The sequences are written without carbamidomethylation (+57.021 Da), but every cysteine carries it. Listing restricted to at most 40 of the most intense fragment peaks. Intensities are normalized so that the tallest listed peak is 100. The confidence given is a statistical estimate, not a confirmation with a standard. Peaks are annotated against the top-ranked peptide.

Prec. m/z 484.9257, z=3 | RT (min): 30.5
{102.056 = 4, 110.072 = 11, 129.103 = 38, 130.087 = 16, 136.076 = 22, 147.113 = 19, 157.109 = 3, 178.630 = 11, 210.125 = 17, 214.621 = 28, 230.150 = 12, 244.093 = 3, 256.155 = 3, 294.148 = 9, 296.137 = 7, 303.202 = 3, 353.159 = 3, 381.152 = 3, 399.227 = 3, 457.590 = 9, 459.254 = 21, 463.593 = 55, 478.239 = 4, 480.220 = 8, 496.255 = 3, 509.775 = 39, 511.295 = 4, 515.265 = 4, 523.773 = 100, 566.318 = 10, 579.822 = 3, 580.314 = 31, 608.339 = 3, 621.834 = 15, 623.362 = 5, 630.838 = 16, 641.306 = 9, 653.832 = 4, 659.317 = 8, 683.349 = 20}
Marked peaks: 147.11 is y1 | 294.15 is y2 | 157.11 is b2²⁺ | 214.62 is b3²⁺ | 459.25 is b7²⁺ | 523.77 is b8²⁺ | 580.31 is b9²⁺ | 653.83 is b10²⁺ | 129.10 is y1-H2O | 130.09 is y1-NH3 | 230.15 is y2-CH4SO | 623.36 is b5-NH3 | 515.27 is b8-NH3²⁺ | 463.59 is p-CH4SO³⁺ | 244.09 is internal NE | 102.06 is immonium E | 136.08 is immonium Y
Shortlist:
- RRDVLYNELM(ox)K (confident, 99%)
Modifications: oxidation on M10
Chemical formula: C62H105N19O19S
Calculated mass: 1451.7555 Da
Precursor mass error: -0.1 ppm
Share of listed intensity explained: 64%
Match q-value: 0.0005
Taxon: Clostridioides difficile
Precursor neutral mass: 1451.755 Da
Likely interfering peptide: ASHLSYIGDAHVGK (3+, m/z 485.58): 296.14 is b3 | 303.20 is y3 | 496.26 is b5 | 659.32 is b6 | 683.35 is y7

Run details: The sample under study is from Clostridioides difficile 630. Recorded for this sample: strain: 630; material: spores; extract: total spore proteins, urea 8 M. Digestion enzyme: trypsin. MS2 spectra: HCD, acquired on Q Exactive HF.